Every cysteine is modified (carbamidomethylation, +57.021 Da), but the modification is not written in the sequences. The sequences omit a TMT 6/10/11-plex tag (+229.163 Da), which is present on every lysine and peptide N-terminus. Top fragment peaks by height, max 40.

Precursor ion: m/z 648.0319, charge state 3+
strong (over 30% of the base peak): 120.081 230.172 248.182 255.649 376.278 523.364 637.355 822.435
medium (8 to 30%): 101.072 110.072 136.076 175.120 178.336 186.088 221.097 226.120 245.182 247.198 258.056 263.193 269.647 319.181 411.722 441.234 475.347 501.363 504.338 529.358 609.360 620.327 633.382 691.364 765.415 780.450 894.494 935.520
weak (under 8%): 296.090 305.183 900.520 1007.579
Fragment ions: 101.072 Imm-Q, 120.081 Imm-F, 230.172 whole tag, 376.278 y1, 441.234 b3, 504.338 y2, 609.360 a5, 633.382 y3, 637.355 b5, 765.415 b6, 780.450 y4, 822.435 b7, 894.494 y5, 935.520 b8, 1007.579 y6
Match: GD(-18.01)GPVQGIINFEQK - 85%; or none of these - 15%
Modifications: dehydration on D2 | Error: +0.7 ppm | Bonds covered: 10 of 13 | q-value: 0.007 | Stretches of unproven order: G1-G3, P4-V5

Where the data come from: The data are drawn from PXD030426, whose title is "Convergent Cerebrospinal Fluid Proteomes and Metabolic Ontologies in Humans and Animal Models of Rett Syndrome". Species in the dataset: Homo sapiens and Rattus norvegicus. Protease used: trypsin. Instrument = Orbitrap Fusion Lumos; fragmentation = HCD.